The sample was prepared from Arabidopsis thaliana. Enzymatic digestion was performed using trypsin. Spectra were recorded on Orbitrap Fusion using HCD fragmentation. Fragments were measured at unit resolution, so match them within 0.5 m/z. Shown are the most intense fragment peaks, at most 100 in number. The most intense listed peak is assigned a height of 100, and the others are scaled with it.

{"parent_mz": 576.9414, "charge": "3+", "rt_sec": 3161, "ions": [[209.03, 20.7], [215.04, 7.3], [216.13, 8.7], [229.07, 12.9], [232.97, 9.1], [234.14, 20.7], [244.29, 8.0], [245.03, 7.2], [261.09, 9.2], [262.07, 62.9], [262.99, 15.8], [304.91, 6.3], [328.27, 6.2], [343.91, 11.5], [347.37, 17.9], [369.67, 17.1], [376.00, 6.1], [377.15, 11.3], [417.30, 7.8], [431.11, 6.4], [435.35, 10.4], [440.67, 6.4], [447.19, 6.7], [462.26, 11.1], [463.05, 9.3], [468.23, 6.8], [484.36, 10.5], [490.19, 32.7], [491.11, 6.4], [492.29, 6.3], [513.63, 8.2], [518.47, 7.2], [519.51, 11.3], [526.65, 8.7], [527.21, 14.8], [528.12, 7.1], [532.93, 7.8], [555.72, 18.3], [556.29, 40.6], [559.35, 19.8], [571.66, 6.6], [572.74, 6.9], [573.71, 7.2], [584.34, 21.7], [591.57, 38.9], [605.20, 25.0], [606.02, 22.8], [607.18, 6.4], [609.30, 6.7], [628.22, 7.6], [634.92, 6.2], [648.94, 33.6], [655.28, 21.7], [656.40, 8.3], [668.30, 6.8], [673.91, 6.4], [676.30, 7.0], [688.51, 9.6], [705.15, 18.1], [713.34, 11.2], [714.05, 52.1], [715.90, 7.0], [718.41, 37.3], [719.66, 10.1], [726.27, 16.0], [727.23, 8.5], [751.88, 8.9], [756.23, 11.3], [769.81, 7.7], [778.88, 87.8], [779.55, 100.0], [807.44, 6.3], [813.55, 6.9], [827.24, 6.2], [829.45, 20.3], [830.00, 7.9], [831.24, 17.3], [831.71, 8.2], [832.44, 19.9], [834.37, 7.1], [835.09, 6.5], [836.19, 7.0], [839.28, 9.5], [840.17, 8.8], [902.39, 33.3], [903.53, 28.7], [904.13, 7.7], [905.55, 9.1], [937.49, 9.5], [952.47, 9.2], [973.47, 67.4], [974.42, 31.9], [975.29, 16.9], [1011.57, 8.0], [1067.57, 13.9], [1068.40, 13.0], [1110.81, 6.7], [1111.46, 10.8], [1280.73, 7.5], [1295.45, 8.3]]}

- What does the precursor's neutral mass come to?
  Taking the proton mass 1.00728 off the m/z and then multiplying by 3 gives 1727.802 Da.

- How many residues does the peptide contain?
  Its length is 16 residues.

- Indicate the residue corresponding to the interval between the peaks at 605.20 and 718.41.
  Spacing 113.21 -> leucine or isoleucine (L/I), residue mass 113.08.

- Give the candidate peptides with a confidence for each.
  * ATMEDAHAAILDLDDK: firm, 99%

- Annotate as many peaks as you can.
  y2 +DK (262.07), y3 +D (377.15), y4 +L (490.19), y5 +D (605.20), y6 +L (718.41), y8 +AI (902.39), y9 +A (973.47), y10++ +H (556.29), y11++ +A (591.57), y12++ +D (648.94), y13++ +E (713.34), y14++ +M (778.88), y15++ +T (829.45), b7 (756.23), b8 +A (827.24), y2-NH3 (245.03), y14-H2O++ (769.81), b9-H2O++ (440.67), y4 iso1 (491.11), y9 iso1 (974.42)